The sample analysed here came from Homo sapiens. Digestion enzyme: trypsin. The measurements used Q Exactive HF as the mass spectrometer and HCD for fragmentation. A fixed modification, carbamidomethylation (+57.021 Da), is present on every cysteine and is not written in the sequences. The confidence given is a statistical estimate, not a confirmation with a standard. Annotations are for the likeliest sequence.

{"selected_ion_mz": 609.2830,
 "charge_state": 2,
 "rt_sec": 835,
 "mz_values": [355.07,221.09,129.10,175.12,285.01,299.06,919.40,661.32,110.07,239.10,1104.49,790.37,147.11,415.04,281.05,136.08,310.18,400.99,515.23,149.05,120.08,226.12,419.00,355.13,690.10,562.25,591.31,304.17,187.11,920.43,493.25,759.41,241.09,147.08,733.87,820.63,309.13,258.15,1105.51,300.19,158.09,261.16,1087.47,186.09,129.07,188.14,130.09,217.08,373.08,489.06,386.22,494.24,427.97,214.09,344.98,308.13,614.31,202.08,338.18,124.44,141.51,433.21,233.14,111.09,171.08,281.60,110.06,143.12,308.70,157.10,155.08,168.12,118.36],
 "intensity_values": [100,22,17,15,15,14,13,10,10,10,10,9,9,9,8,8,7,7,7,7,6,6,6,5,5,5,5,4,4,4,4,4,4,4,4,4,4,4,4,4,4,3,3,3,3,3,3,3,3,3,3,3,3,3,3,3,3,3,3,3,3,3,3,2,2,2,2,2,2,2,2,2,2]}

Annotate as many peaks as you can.
y1 +R = 175.12; y2 +E = 304.17; y3 +E = 433.21; y4 +E = 562.25; y5 +V = 661.32; y6 +E = 790.37; y7 +E = 919.40; y9 +GQ = 1104.49; y1-NH3 = 158.09; y8-H2O++ = 515.23; y9-NH3 = 1087.47; a2 = 143.12

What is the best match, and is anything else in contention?
1. LGQEEVEEER [99%]

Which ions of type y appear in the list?
y1, y2, y3, y4, y5, y6, y7 and y9.